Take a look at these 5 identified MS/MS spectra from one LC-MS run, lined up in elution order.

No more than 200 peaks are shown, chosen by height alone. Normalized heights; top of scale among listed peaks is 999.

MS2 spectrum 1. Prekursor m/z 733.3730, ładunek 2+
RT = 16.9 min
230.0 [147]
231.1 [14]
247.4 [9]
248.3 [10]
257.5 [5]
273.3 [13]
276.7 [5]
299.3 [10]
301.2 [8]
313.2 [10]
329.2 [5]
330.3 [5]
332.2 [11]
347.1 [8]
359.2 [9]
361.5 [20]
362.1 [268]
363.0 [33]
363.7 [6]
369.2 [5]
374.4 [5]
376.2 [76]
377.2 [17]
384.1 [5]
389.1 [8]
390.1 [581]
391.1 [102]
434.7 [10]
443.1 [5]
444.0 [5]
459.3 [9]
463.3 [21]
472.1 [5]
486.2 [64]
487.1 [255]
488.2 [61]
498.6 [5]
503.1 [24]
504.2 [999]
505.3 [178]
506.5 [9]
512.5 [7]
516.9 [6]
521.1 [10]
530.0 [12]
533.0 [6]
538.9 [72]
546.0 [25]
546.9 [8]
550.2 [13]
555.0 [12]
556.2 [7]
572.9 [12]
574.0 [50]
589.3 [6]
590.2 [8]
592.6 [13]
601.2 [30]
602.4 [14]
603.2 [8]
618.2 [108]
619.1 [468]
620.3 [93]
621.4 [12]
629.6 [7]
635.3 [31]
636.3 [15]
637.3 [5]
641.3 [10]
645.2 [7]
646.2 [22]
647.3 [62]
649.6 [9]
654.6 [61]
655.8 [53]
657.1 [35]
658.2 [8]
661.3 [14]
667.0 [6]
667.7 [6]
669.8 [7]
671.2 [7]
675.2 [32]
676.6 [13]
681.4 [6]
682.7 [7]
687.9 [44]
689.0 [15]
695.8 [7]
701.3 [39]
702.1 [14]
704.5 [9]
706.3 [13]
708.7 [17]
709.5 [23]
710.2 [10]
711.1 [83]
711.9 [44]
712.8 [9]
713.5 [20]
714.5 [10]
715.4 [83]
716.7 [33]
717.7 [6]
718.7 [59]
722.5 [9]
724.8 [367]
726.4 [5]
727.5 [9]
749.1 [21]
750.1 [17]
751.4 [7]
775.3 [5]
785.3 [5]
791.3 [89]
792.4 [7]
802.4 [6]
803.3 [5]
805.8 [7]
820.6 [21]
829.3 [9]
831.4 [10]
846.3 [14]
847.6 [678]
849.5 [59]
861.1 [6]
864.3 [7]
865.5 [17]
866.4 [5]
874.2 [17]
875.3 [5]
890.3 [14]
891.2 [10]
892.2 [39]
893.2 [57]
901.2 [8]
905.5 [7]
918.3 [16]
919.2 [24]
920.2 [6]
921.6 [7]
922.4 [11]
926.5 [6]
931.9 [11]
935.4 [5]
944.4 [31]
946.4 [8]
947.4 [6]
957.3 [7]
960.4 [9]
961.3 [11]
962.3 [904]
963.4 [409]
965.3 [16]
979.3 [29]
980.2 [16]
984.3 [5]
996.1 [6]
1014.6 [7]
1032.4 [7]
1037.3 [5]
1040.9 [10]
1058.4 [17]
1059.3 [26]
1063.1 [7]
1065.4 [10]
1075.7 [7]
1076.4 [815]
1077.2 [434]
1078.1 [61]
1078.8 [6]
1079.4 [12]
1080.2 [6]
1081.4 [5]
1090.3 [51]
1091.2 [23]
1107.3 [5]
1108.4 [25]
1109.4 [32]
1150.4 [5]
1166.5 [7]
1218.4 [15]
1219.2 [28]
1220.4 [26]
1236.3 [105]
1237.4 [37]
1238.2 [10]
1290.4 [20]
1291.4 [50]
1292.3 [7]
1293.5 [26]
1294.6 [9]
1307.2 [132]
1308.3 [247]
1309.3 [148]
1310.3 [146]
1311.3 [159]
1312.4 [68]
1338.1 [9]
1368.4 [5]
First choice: [TMT6plex]-C[Carbamidomethyl]PSTGDDQK[TMT6plex]
P(correct): 0.99
Modified residues: a TMT 6/10/11-plex tag on the N-terminus, carbamidomethylation on C1 and a TMT 6/10/11-plex tag on K9 | Molecular formula: C54[13C]8H102N14[15N]2O22S | Cleavages seen: 6 of 8 | Precursor neutral mass: 1464.731 Da
Peaks accounted for: a1 (362.1); y1 (376.2); y1 13C (377.2); b1 (390.1); b1 13C (391.1); y2-18 (486.2); b2 (487.1); b2 13C (488.2); y2 (504.2); y2 13C (505.3); y3-18 (601.2); y3-18 13C (602.4); y3 (619.1); y3 13C (620.3); a4 (647.3); b4 (675.2); y5 (791.3); y5 13C (792.4); b7-18 (944.4); b7 (962.3); b7 13C (963.4); y7 (979.3); y7 13C (980.2); y8 (1076.4); y8 13C (1077.2); b8 (1090.3); b8 13C (1091.2)

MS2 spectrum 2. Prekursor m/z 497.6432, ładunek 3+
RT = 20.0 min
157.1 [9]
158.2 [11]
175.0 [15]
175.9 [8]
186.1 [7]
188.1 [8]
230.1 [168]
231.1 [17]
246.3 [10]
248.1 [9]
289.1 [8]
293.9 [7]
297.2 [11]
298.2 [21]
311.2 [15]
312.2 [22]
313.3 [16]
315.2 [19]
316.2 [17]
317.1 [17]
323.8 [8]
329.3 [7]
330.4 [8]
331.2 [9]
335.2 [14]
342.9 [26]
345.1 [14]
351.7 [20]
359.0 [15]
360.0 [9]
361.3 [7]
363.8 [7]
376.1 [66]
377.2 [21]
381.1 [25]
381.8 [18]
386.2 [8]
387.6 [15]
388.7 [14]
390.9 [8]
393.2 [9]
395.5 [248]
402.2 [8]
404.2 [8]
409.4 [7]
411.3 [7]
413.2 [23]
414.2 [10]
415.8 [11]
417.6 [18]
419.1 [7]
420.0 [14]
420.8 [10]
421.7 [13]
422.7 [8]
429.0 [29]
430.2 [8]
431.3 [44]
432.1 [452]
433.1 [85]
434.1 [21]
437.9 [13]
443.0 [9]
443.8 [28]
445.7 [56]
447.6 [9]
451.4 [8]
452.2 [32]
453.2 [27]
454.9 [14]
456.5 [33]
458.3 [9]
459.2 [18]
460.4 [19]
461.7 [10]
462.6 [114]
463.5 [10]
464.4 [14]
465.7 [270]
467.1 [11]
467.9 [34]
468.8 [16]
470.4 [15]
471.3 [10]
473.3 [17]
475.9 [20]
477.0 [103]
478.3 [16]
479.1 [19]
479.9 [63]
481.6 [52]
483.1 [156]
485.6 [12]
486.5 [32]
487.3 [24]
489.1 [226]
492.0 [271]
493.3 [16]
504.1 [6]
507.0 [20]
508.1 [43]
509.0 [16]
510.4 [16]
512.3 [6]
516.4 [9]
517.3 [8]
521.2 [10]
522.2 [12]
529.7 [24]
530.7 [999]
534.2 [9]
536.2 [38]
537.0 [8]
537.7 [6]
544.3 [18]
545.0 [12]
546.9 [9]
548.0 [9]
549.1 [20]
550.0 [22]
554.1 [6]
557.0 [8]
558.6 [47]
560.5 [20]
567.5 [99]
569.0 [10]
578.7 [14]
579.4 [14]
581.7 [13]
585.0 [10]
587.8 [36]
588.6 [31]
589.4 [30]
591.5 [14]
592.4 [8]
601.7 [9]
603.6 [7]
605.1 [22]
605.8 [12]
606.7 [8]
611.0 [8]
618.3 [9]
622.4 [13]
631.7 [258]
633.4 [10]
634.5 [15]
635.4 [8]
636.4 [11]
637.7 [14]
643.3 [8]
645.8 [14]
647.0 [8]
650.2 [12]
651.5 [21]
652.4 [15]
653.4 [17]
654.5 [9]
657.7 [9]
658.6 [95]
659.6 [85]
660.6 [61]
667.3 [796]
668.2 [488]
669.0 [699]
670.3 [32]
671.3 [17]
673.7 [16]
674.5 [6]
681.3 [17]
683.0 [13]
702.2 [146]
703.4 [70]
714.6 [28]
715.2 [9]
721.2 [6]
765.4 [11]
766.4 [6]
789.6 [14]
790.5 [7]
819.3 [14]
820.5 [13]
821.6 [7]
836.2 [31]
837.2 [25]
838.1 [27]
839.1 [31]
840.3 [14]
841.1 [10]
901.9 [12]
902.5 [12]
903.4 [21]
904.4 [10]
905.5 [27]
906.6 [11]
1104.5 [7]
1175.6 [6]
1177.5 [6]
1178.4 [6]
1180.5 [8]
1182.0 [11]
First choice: [TMT6plex]-SDK[TMT6plex]PQTK[TMT6plex]
P(correct): 0.95
Modified residues: a TMT 6/10/11-plex tag on the N-terminus, a TMT 6/10/11-plex tag on K3 and a TMT 6/10/11-plex tag on K7 | Molecular formula: C57[13C]12H118N13[15N]3O19 | Cleavages seen: 6 of 6 | Precursor neutral mass: 1489.908 Da
Peaks accounted for: y4^2+ (351.7); y1 (376.1); y1 13C (377.2); b3^2+ (395.5); b2 (432.1); b2 13C (433.1); b4^2+ (443.8); y2 (477.0); y5^2+ (530.7); y6^2+ (587.8); y3 (605.1); y4 (702.2); y4 13C (703.4)

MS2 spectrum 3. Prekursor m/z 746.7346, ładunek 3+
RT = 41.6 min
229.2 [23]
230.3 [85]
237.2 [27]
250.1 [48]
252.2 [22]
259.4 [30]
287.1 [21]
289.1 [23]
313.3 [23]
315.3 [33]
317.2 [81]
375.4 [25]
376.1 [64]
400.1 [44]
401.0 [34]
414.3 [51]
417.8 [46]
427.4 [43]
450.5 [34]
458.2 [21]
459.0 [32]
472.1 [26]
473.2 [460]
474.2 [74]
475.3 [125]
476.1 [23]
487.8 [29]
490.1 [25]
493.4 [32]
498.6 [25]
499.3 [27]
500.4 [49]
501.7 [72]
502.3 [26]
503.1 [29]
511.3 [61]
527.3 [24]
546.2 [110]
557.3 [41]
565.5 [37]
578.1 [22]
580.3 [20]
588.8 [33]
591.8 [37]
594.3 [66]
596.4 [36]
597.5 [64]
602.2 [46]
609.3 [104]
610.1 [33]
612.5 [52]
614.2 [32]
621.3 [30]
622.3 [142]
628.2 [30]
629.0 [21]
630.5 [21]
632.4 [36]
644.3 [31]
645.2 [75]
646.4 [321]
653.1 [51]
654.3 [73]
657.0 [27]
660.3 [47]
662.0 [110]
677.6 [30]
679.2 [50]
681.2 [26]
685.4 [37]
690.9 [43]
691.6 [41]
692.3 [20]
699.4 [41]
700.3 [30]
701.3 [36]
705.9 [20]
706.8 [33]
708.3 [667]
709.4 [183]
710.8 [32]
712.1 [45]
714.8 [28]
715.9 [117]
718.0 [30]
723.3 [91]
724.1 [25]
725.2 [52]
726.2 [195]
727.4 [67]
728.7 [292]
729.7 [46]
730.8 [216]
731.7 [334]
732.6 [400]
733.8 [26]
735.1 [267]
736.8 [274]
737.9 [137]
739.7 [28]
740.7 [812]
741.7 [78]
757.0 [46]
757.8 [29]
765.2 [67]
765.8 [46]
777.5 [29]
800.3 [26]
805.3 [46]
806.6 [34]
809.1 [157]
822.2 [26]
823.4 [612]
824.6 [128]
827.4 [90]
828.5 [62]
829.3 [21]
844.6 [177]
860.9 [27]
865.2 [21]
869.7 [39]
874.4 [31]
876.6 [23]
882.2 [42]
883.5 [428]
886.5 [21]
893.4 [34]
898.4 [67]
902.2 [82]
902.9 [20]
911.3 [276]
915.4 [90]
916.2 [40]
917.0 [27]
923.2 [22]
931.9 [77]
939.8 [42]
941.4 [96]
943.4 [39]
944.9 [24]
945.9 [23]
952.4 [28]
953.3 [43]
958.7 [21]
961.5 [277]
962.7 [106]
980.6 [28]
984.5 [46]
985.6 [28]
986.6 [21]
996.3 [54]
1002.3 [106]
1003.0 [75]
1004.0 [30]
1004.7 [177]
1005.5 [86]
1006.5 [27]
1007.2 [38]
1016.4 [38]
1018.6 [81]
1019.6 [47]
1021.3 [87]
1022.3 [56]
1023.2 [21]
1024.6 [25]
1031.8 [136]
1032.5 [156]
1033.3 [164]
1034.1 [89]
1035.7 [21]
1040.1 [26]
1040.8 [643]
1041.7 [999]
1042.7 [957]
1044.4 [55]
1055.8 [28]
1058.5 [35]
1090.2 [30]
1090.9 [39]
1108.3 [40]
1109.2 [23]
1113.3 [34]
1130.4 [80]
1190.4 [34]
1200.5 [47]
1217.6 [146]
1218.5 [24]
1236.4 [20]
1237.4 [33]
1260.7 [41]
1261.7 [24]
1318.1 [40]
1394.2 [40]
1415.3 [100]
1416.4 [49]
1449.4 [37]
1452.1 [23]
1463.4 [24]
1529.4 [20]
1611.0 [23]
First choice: [TMT6plex]-STGFSNPTSQSASQRPK[TMT6plex]
P(correct): 0.99
Modified residues: a TMT 6/10/11-plex tag on the N-terminus and a TMT 6/10/11-plex tag on K17 | Molecular formula: C89[13C]8H158N26[15N]2O32 | Cleavages seen: 11 of 16 | Precursor neutral mass: 2237.182 Da
Peaks accounted for: b1 (317.2); y2 (473.2); y2 13C (474.2); b3 (475.3); b3 13C (476.1); y9^2+ (609.3); b4 (622.3); y11^2+ (708.3); b13-18^2+ (732.6); parent-18^3+ (740.7); y13^2+ (809.1); b6 (823.4); y5-17 (827.4); y5 (844.6); b15^2+ (883.5); y15-18^2+ (902.2); y15^2+ (911.3); y6 (915.4); y6 13C (916.2); y16^2+ (961.5); y7 (1002.3); b8 (1021.3); b8 13C (1022.3); y8 (1130.4); y9 (1217.6)

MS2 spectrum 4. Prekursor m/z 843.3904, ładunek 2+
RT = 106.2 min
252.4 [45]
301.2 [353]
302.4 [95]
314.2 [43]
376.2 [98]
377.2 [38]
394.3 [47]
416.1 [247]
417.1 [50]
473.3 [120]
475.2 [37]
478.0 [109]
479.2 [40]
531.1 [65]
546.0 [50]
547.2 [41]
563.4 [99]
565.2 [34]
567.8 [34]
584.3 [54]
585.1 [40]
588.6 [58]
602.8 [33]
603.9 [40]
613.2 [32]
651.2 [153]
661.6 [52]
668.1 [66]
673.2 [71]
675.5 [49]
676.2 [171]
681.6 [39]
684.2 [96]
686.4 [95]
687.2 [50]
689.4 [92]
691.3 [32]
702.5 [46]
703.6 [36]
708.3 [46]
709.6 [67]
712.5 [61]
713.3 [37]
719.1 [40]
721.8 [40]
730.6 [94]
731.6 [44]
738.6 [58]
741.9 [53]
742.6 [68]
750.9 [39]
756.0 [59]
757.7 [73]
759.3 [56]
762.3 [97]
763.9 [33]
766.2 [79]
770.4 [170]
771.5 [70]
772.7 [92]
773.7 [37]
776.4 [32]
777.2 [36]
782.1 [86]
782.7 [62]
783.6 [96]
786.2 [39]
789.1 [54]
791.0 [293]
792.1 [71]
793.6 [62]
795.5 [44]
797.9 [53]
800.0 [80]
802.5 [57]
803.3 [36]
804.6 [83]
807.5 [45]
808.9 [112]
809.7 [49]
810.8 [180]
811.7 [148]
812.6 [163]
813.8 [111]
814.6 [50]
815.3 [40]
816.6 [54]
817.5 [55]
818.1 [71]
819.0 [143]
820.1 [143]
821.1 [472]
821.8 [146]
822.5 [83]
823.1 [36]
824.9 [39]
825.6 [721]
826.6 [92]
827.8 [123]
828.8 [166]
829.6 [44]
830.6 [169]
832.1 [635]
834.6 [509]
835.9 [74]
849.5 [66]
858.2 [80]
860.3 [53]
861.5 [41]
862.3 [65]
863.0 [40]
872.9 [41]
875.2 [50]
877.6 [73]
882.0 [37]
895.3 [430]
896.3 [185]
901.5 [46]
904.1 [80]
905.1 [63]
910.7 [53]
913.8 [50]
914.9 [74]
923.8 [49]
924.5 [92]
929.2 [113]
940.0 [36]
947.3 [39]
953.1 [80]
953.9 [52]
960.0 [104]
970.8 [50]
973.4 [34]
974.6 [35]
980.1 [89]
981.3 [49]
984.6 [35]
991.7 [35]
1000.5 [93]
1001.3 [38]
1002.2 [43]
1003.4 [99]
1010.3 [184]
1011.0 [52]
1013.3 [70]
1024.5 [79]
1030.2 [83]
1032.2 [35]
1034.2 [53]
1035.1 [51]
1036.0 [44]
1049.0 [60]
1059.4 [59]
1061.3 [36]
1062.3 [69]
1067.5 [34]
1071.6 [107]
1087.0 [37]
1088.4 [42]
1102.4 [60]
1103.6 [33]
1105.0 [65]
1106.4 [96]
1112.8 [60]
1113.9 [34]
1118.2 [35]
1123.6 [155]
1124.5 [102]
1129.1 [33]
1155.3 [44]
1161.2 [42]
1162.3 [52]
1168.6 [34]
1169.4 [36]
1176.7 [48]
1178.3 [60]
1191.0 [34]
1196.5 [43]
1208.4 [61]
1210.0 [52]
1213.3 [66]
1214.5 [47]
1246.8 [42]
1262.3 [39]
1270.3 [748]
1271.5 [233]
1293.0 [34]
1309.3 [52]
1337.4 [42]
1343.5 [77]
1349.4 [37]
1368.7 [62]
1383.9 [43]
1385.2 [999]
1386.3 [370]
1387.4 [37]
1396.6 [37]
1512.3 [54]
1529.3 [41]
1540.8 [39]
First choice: [TMT6plex]-M[Oxidation]FGSNLDLM[Oxidation]DPGQ
P(correct): 0.99
Modified residues: a TMT 6/10/11-plex tag on the N-terminus, oxidation on M1 and oxidation on M9 | Molecular formula: C68[13C]4H113N16[15N]O25S2 | Cleavages seen: 8 of 12 | Precursor neutral mass: 1684.766 Da
Peaks accounted for: y3 (301.2); y4 (416.1); y4 13C (417.1); b4 (668.1); y6 (676.2); b5 (782.1); y7 (791.0); y7 13C (792.1); parent-18^2+ (834.6); b6 (895.3); b6 13C (896.3); b7 (1010.3); b8-17 (1106.4); b8 (1123.6); b8 13C (1124.5); y11 (1162.3); b9 (1270.3)

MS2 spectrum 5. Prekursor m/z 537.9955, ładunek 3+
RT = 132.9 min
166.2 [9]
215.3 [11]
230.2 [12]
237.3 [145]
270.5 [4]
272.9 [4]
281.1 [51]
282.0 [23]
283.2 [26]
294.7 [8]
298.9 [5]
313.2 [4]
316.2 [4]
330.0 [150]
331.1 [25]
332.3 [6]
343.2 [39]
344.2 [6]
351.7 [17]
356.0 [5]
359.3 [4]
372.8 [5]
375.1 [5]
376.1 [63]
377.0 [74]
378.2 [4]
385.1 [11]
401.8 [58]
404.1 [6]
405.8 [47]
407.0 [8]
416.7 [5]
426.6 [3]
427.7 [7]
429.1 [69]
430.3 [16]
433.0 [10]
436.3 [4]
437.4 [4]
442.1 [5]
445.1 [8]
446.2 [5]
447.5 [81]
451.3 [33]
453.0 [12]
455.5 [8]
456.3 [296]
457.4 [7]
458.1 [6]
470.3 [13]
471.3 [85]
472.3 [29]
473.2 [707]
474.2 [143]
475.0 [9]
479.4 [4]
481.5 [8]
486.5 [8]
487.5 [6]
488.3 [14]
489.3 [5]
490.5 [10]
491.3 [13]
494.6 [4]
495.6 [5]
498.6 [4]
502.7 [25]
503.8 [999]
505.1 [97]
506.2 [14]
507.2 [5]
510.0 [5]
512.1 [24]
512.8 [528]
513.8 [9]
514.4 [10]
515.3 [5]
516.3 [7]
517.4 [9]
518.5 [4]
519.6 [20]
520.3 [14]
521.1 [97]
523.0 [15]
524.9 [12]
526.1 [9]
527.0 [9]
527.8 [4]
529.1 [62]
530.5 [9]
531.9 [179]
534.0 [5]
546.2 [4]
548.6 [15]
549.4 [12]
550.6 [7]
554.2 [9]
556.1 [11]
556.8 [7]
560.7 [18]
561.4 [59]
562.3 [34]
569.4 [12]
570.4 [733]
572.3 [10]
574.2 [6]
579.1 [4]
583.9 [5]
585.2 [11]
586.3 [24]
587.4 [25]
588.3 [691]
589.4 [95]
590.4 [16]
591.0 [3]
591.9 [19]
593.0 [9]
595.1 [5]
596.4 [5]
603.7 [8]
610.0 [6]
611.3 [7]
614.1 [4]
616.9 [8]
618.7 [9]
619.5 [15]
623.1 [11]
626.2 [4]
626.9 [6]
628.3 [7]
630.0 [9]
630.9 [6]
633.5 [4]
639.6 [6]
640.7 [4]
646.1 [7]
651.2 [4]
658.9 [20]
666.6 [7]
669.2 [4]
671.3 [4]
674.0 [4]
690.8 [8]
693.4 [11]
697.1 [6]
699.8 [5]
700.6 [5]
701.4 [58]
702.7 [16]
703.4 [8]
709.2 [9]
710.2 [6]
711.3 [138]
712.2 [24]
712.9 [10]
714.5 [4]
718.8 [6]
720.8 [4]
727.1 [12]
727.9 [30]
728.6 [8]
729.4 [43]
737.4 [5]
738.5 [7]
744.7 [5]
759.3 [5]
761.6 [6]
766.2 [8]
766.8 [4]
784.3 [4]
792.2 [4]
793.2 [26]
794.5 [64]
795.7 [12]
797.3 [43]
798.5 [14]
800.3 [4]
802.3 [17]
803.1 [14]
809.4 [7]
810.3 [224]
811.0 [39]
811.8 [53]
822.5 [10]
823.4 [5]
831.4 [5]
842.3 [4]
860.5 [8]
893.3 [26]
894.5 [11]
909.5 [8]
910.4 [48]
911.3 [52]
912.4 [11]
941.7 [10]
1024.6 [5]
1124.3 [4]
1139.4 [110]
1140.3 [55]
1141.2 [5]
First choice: [TMT6plex]-IPDGVVTLDPK[TMT6plex]
P(correct): 0.99
Modified residues: a TMT 6/10/11-plex tag on the N-terminus and a TMT 6/10/11-plex tag on K11 | Molecular formula: C68[13C]8H128N14[15N]2O21 | Cleavages seen: 8 of 10 | Precursor neutral mass: 1610.965 Da
Peaks accounted for: y2^2+ (237.3); b1 (343.2); y1 (376.1); y5^2+ (401.8); b6^2+ (405.8); b7-18^2+ (447.5); y6^2+ (451.3); b7^2+ or y2-17 (456.3); y2 (473.2); y2 13C (474.2); b8-18^2+ (503.8); b8^2+ (512.8); y8^2+ (529.1); parent-18^3+ (531.9); b9^2+ (570.4); y3 (588.3); y3 13C (589.4); y4 (701.4); b5 (711.3); b5 13C (712.2); b6 (810.3); b7-18 (893.3); b7-18 13C (894.5); b7 (911.3); b7 13C (912.4); b9 (1139.4); b9 13C (1140.3)

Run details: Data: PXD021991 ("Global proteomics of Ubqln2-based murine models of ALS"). The study's record names Homo sapiens and Mus musculus. Experimental condition: material: hippocampus; tmt channels: Ubqln2 knockout and wild type littermates mixed; method: TMT10-plex SPS-MS3, Orbitrap Fusion; fraction: 9. Peptides were produced with trypsin as the protease. Spectra were acquired by CID fragmentation. Expect fragment mass errors of up to 0.5 m/z.